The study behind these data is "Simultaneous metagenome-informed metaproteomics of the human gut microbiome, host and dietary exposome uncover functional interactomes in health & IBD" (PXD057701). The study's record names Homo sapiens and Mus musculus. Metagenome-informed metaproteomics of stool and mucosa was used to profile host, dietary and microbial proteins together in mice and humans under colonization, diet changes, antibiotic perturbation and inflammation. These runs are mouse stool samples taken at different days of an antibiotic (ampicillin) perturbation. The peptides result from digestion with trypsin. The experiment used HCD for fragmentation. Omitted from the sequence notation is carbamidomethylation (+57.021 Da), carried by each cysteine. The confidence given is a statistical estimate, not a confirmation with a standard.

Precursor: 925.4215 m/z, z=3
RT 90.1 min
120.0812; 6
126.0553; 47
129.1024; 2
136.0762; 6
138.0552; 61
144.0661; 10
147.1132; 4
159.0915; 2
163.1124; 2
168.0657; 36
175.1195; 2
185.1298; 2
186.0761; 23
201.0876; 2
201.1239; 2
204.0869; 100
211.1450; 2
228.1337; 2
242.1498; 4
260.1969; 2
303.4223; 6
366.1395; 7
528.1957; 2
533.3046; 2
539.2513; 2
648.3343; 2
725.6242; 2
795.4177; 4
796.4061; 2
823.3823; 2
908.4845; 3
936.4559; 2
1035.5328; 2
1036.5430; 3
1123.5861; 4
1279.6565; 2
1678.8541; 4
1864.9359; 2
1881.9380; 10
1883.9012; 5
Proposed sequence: EALGN(HexNAc3Hex3)ASQLFDSWLK [90%]
Mods: an N-glycan of composition HexNAc3Hex3 on N5
Formula: C118H184N22O54
Calculated monoisotopic mass: 2773.2328 Da
Error: +3.5 ppm
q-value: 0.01
Organism: Mus musculus
Annotated peaks:
ion	m/z
immonium F	120.0812
y1-H2O	129.1024
ox HexNAc fragment	138.0552
ox HexNAc fragment	144.0661
y1	147.1132
immonium W	159.0915
ox HexNAc-2H2O	168.0657
int. AL	185.1298
ox HexNAc-H2O	186.0761
b2	201.0876
ox HexNAc	204.0869
int. QL	242.1498
y2	260.1969
ox HexHexNAc	366.1395
ox Hex2HexNAc	528.1957
y4	533.3046
b6-NH3	539.2513
y5	648.3343
y6	795.4177
y7	908.4845
y8	1036.5430
y9	1123.5861
Y0	1678.8541
Y1	1881.9380